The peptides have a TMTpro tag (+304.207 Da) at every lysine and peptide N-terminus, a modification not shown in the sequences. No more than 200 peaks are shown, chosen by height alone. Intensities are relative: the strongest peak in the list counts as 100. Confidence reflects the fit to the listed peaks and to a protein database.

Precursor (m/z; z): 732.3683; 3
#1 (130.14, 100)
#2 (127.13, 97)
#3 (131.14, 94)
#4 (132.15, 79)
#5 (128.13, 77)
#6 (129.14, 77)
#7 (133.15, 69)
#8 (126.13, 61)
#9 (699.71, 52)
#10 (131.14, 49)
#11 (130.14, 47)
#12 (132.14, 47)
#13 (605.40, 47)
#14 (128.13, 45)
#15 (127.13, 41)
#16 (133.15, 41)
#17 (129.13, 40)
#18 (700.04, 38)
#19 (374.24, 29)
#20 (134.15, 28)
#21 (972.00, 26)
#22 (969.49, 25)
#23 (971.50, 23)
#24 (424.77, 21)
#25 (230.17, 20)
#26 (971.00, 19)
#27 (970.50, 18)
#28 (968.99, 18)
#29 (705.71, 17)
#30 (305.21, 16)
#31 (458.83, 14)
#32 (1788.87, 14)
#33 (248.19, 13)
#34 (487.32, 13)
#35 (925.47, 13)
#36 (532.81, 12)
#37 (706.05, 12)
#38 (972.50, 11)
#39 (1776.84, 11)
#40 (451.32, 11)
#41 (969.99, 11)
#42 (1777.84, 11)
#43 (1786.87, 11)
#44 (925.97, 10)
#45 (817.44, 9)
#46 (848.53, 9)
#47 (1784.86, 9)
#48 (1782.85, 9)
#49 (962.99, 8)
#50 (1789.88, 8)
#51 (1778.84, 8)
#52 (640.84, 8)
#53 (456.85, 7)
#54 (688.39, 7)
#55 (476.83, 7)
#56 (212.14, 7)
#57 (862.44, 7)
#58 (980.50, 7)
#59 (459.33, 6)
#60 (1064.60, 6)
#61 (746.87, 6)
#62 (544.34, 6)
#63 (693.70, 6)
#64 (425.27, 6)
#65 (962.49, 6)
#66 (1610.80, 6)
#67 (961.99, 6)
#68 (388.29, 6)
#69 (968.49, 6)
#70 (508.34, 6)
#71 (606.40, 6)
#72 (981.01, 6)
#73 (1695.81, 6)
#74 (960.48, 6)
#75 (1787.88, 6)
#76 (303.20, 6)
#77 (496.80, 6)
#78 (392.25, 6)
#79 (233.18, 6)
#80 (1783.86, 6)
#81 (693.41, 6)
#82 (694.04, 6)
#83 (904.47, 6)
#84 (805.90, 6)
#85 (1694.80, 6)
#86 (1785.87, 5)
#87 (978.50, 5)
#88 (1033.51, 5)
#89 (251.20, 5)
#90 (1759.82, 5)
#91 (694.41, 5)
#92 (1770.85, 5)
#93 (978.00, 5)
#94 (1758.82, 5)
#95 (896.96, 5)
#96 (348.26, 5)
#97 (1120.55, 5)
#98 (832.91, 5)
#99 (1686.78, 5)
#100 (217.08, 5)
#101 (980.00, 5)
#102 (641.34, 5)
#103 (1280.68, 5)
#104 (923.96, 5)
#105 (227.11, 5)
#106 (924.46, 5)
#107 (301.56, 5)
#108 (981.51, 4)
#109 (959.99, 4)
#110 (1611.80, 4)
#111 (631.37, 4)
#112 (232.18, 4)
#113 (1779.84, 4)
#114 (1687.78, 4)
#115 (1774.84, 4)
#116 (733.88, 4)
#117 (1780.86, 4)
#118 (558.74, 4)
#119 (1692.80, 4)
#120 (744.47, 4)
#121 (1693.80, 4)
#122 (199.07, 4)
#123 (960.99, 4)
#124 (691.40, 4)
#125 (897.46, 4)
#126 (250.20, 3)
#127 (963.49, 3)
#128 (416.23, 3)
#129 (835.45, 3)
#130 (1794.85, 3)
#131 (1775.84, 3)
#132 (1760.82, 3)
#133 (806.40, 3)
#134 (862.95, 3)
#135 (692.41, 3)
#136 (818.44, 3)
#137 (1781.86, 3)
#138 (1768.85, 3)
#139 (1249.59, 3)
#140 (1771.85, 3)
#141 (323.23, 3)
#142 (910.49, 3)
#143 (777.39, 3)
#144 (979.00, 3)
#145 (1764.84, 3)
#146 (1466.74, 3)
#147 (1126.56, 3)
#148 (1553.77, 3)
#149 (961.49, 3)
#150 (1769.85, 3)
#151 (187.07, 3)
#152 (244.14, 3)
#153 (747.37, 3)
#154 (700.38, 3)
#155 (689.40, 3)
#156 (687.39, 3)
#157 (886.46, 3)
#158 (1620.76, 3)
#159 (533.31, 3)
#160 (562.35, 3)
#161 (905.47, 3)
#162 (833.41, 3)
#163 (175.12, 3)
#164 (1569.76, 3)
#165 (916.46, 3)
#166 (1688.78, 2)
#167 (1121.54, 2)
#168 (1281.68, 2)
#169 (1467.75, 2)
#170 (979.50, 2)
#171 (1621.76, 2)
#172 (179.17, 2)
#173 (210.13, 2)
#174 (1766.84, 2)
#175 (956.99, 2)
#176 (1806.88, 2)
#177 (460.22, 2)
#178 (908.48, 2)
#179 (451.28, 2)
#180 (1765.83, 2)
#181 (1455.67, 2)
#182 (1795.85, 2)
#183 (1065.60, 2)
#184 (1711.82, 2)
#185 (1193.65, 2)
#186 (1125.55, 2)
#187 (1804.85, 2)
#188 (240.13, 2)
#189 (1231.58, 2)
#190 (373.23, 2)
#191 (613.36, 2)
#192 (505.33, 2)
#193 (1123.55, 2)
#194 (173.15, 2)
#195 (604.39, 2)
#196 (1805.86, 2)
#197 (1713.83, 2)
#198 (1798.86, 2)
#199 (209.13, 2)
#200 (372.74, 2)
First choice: S[Phospho]LGSGESESESRPGK (confidence 99%)
Formula: C75[13C]14H150N21[15N]4O36P
Calculated mass: 2194.0764 Da
Error: +3.0 ppm
Explained intensity: 64%
Bonds covered: 11 of 14
Protein match: Regulator of G-protein signaling 14 (Rgs14, P97492)
Order not shown by the fragments: G5-E6, S9-E10, S11-R12
Assignments: 451.32 [y1]; 508.34 [y2]; 605.40 [y3]; 303.20 [y3++]; 848.53 [y5]; 424.77 [y5++]; 1064.60 [y7]; 532.81 [y7++]; 1193.65 [y8]; 1280.68 [y9]; 640.84 [y9++]; 1466.74 [y11]; 1553.77 [y12]; 777.39 [y12++]; 1610.80 [y13]; 805.90 [y13++]; 862.44 [y14++]; 744.47 [y4-NH3]; 372.74 [y4-NH3++]; 487.32 [b2-H3PO4]; 544.34 [b3-H3PO4]; 631.37 [b4-H3PO4]; 688.39 [b5-H3PO4]; 817.44 [b6-H3PO4]; 904.47 [b7-H3PO4]; 1033.51 [b8-H3PO4]; 1120.55 [b9-H3PO4]; 1249.59 [b10-H3PO4]; 746.87 [b12-H3PO4++]; 699.71 [parent-H3PO4+++]; 460.22 [int SESR]; 305.21 [tag ion]; 126.13 [tag reporter]; 127.13 [tag reporter]; 127.13 [tag reporter]; 128.13 [tag reporter]; 128.13 [tag reporter]; 129.13 [tag reporter]; 129.14 [tag reporter]; 130.14 [tag reporter]; 130.14 [tag reporter]; 131.14 [tag reporter]; 131.14 [tag reporter]; 132.14 [tag reporter]; 132.15 [tag reporter]; 133.15 [tag reporter]; 133.15 [tag reporter]; 134.15 [tag reporter]; 425.27 [y5++ iso1]; 533.31 [y7++ iso1]; 606.40 [y3 iso1]; 641.34 [y9++ iso1]; 689.40 [b5-H3PO4 iso1]; 700.04 [parent-H3PO4+++ iso1]; 700.38 [parent-H3PO4+++ iso2]; 747.37 [b12-H3PO4++ iso1]; 806.40 [y13++ iso1]; 818.44 [b6-H3PO4 iso1]; 862.95 [y14++ iso1]; 905.47 [b7-H3PO4 iso1]; 1065.60 [y7 iso1]; 1121.54 [b9-H3PO4 iso1]; 1281.68 [y9 iso1]; 1467.75 [y11 iso1]; 1611.80 [y13 iso1]

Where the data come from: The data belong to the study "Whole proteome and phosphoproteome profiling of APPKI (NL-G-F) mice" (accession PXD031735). Species: Mus musculus. Sample conditions: material: brain. The peptides result from digestion with trypsin. Acquired on Q Exactive HF with HCD.